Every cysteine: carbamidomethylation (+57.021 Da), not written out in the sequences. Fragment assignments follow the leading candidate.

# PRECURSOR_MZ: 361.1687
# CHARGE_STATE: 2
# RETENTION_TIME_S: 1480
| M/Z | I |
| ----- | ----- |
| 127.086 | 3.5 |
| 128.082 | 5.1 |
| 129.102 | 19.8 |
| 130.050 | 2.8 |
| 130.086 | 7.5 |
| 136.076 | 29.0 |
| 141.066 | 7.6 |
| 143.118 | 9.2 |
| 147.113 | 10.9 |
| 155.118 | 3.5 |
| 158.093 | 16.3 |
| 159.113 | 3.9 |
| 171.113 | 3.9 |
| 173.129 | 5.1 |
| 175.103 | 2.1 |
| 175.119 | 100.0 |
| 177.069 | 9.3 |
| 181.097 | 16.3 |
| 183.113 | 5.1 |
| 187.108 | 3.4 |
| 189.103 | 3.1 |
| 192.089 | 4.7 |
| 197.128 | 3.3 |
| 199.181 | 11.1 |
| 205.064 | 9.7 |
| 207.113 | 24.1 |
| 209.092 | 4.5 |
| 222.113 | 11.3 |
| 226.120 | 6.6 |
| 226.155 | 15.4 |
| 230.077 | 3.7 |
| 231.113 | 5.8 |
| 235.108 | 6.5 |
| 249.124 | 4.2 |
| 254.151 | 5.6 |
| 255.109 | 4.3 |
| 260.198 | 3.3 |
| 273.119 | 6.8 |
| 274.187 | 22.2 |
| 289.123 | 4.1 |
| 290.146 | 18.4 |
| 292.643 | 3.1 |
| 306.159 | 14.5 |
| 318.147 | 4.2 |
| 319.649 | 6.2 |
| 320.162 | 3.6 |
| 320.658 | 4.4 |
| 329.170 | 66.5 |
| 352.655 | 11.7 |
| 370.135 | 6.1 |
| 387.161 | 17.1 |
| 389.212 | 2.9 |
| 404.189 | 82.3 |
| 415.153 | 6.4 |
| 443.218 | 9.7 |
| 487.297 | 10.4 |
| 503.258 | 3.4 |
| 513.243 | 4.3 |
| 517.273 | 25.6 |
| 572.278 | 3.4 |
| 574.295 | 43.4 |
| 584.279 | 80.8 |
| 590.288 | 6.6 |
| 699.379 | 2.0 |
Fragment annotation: 175.12 = y1 +R, 290.15 = y2 +N(deam), 404.19 = y4 +GG, 517.27 = y5 +L, 574.30 = y6 +G, 205.06 = b2 +M(ox)G, 318.15 = b3 +L, 158.09 = y1-NH3, 273.12 = y2-NH3, 387.16 = y4-NH3, 141.07 = b2-CH4SO, 254.15 = b3-CH4SO, 177.07 = a2, 329.17 = prec-CH4SO(2+), 352.66 = prec-NH3(2+), 143.12 = GL-CO internal, 171.11 = GL internal, 230.08 = GGN(deam) internal
Leading candidate: M(ox)GLGGN(deam)R, 0.30; or M(ox)GLGN(deam)GR, 0.30

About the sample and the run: Biological source: Homo sapiens. The sample: material: lens fiber cells; extract: urea-insoluble fraction; lens region: cortex. The peptides come from proteins digested with trypsin. The fragmentation method was HCD, and the measurements were made on Q Exactive.